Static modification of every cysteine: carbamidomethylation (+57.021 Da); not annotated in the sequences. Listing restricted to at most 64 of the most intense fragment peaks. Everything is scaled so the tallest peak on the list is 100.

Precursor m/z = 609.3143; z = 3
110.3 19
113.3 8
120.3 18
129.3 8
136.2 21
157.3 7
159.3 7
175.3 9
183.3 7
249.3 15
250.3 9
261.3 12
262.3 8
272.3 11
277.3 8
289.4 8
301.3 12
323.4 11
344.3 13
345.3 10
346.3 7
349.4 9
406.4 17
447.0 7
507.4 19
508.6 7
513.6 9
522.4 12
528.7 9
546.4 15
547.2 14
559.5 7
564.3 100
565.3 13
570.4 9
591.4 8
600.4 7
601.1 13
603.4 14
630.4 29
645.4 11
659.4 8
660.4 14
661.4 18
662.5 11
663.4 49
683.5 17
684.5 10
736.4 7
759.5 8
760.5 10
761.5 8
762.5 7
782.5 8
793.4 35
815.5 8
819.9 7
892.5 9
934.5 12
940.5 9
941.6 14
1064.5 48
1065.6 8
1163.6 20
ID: KGYPLAYVGDVVGTGSSR 90%
Theoretical neutral mass: 1824.9370 Da | Intensity explained: 51% | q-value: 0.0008
Peaks accounted for:
mz,ion
564.3,y6
663.4,y7
1064.5,b10
793.4,b7
630.4,b6
136.2,imm. Y
1163.6,b11
507.4,y5
406.4,y4
546.4,y6-H2O
660.4,b13^2
603.4,prec-H2O^3
565.3,y6 iso1
934.5,y10
645.4,y7-H2O
892.5,b8
1065.6,b10 iso1
559.5,b5
447.0,b8^2
157.3,y1-H2O
508.6,y5 iso1

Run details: enzyme=trypsin. Data acquired on Orbitrap Fusion Lumos. The fragment scans are low resolution (about ±0.5 m/z).